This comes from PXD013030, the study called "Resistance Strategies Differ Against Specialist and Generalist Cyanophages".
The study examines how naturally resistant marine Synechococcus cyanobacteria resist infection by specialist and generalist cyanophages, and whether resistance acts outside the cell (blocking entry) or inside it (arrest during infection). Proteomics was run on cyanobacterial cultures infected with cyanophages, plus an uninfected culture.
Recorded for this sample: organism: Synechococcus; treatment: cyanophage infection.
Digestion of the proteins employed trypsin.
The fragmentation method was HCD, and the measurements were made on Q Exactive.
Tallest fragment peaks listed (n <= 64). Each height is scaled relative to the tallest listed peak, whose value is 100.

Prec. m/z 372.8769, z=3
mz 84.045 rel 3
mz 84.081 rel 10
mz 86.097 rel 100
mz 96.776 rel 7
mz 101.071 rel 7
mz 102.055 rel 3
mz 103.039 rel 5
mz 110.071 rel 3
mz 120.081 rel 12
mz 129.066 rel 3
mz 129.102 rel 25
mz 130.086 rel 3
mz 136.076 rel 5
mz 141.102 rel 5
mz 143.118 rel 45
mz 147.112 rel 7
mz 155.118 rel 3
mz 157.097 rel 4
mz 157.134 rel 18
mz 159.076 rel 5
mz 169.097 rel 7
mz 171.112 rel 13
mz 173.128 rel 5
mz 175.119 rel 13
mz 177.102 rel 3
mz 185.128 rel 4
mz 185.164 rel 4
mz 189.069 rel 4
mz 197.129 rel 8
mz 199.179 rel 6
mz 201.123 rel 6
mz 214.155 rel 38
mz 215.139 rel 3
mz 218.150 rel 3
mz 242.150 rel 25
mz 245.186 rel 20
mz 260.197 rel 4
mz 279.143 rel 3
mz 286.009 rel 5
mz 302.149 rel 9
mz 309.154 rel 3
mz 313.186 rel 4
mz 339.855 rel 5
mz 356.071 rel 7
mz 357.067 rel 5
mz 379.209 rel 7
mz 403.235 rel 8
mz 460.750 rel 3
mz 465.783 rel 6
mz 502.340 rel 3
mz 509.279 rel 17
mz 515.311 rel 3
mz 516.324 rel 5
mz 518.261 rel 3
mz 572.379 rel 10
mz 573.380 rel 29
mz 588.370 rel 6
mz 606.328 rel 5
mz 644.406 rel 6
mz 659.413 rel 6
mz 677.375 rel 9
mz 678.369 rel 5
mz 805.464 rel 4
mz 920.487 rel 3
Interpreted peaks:
175.119  y1
379.209  y3
606.328  y5
677.375  y6
805.464  y7
403.235  y7++
920.487  y8
460.750  y8++
509.279  y9++
339.855  y9+++
197.129  b2
84.081  Imm-K-NH3
86.097  Imm-L/I
120.081  Imm-F
Best hit: VPDKANLGFR
Chance of being right: 0.99
Modified residues: none; Chemical formula: C50H81N15O14; Calculated monoisotopic mass: 1115.6087 Da; Backbone bonds with an ion: 7 of 9; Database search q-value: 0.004; Measured neutral mass: 1115.609 Da